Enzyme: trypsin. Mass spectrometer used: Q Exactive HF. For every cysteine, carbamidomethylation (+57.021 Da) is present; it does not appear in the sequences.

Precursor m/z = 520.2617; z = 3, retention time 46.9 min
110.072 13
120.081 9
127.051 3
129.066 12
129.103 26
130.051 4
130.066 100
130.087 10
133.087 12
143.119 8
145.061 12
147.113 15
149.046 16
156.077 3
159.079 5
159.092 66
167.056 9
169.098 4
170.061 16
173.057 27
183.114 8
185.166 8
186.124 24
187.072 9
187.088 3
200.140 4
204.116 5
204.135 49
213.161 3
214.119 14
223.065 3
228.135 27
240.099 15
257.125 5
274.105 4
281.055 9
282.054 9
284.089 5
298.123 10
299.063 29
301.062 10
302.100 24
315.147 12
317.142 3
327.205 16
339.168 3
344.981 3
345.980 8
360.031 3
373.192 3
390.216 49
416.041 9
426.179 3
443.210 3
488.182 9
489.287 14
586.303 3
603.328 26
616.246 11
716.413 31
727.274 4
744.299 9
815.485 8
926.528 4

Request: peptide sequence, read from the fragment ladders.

The neutral mass is 1557.763 Da for the 3+ precursor at m/z 520.2617.

y ladder, read from the C-terminal end, beginning with water plus a proton (19.018):
y1 147.113: +128.095 = K
y2 204.135: +57.022 = G
y3 390.216: +186.081 = W
y4 489.287: +99.071 = V
y5 603.328: +114.041 = N
y6 716.413: +113.085 = L/I
y7 815.485: +99.072 = V
Delta mass, final y ion to intact peptide (MH+): 743.29 = residues not identified by this step

b series, read from the N-terminus, starting from a proton (1.007):
b2 173.057: +172.050 = possibly D + G
b3 302.100: +129.043 = E
b4 488.182: +186.082 = W
b6 744.299: +256.117 = tentatively Q + Q

Putting the steps together: {172.050}EW{256.117}VLNVWGK. This is not a full sequence. Any L could be I.

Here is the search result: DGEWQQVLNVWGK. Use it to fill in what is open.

The gap of 172.050 is DG, calculated 172.048.
The gap of 256.117 is QQ, calculated 256.117.
Peptide mass: 1557.758 Da (calculated).

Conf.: 99%
What each peak is: 129.103: y1-H2O; 130.087: y1-NH3; 145.061: a2; 147.113: y1; 159.079: internal GE-CO; 159.092: Imm-W; 173.057: b2; 185.166: internal VL-CO; 186.124: y2-H2O; 187.072: internal GE; 200.140: internal QV-CO; 204.135: y2; 213.161: internal VL; 214.119: internal NV; 228.135: internal QV; 257.125: internal QQ; 274.105: a3; 284.089: b3-H2O; 302.100: b3; 315.147: internal WQ; 327.205: internal VLN; 373.192: y3-NH3; 390.216: y3; 488.182: b4; 489.287: y4; 586.303: y5-NH3; 603.328: y5; 716.413: y6; 727.274: b6-NH3; 744.299: b6; 815.485: y7